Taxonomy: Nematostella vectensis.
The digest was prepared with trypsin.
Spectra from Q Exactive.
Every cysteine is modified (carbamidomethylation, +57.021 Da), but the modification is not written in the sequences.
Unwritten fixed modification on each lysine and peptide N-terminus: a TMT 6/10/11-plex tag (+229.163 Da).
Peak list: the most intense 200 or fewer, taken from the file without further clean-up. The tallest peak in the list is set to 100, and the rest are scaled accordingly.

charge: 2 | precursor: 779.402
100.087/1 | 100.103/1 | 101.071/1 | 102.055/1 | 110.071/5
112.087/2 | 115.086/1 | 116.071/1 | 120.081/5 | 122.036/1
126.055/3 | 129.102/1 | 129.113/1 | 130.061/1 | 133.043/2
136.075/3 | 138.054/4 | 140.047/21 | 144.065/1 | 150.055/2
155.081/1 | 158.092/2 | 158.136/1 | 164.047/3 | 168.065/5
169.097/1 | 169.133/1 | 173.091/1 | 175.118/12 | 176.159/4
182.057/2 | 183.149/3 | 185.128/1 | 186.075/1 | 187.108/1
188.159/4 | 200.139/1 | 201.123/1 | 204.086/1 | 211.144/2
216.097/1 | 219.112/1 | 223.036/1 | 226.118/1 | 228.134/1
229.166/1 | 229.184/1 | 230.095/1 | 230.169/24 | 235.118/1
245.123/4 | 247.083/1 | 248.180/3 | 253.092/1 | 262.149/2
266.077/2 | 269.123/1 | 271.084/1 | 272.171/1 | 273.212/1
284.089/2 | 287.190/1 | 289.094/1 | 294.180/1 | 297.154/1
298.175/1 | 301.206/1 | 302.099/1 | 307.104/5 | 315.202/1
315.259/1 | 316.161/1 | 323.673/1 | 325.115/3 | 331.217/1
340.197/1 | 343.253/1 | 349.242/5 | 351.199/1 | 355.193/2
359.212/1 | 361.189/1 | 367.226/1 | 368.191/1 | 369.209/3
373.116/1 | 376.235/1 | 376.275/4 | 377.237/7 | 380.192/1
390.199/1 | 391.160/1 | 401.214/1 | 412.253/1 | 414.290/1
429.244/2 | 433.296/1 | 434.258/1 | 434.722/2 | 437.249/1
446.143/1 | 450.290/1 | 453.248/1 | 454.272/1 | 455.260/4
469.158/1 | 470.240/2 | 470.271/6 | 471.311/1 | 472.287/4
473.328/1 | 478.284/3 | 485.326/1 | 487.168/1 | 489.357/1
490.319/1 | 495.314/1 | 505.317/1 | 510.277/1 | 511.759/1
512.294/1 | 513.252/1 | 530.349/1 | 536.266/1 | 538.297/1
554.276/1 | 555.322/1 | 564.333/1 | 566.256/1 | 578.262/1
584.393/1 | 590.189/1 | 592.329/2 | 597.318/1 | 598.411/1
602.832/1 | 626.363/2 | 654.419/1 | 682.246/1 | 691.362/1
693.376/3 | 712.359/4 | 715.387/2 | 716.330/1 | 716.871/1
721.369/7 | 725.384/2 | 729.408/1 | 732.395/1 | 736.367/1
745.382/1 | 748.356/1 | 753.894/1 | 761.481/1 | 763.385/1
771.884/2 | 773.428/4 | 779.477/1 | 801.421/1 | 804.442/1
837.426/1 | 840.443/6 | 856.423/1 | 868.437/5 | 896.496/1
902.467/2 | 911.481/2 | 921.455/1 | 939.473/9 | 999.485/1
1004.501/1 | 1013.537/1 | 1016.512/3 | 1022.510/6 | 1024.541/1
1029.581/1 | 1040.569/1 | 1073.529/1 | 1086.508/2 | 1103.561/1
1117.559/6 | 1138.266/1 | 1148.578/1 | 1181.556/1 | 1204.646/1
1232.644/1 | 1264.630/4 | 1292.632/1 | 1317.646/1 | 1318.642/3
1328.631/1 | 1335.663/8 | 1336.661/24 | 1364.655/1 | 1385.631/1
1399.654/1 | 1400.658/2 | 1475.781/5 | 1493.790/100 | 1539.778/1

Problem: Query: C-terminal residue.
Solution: R = arginine.

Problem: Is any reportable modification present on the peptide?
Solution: Yes, it is modified: oxidation on M7.

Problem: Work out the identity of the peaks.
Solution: imm. E 102.055, imm. R-NH3 112.087, imm. F 120.081, imm. R 129.113, y1-NH3 158.092, y1 175.118, cleaved tag 230.169, y2-NH3 245.123, y2 262.149, a1 349.242, b1 377.237, a2 450.290, y4-H2O 454.272, y4-NH3 455.260, y4 472.287, b2 478.284, y5-CH4SO 555.322, a3 564.333, b3 592.329, y6-CH4SO 626.363, a4 693.376, b4 721.369, y7-CH4SO 773.428, y7 837.426, a5 840.443, b5 868.437, y8-CH4SO 902.467, a6 911.481, b6-H2O 921.455, b6 939.473, y9-CH4SO 1016.512, b7-CH4SO 1022.510, b7 1086.508, y10-CH4SO 1117.559, y10 1181.556, b9-CH4SO 1232.644

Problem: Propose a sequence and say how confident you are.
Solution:
1. FTNEFAM(+15.99)PLSR (99%)

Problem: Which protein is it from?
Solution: Endothelin-converting enzyme 1 (NEMVEDRAFT_v1g135094, A7SWD5), residues 191 to 201.